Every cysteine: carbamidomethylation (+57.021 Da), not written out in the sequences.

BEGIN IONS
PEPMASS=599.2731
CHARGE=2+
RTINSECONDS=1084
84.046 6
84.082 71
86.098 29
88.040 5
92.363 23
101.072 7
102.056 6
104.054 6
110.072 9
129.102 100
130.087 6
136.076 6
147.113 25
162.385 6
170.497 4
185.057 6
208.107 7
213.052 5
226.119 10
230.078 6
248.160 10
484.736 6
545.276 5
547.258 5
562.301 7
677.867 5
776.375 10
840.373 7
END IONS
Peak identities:
- y1 +K, 147.113
- y2 +T, 248.160
- y4 +WQ, 562.301
- y6 +MM[+15.9949], 840.373
- y7^2+ +K, 484.736
- b2 +DN, 230.078
- y1-H2O, 129.102
- y1-NH3, 130.087
- y4-NH3, 545.276
- y6-CH4SO, 776.375
- b2-NH3, 213.052
- a1, 88.040
- imm(Q-NH3), 84.046
- imm(K-NH3), 84.082
- imm(Q), 101.072
- imm(M), 104.054
Peptide call: DNKMM[+15.9949]WQTK, about even; or DNKM[+15.9949]MWQTK, about even
From protein: Mannose-specific lectin (LOC106597230, A0A1S3QW80)
Species: Salmo salar
Precursor neutral mass: 1196.532 Da

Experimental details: The origin of the sample is Salmo salar. Protease: trypsin. Fragment spectra were generated by HCD and measured on Q Exactive.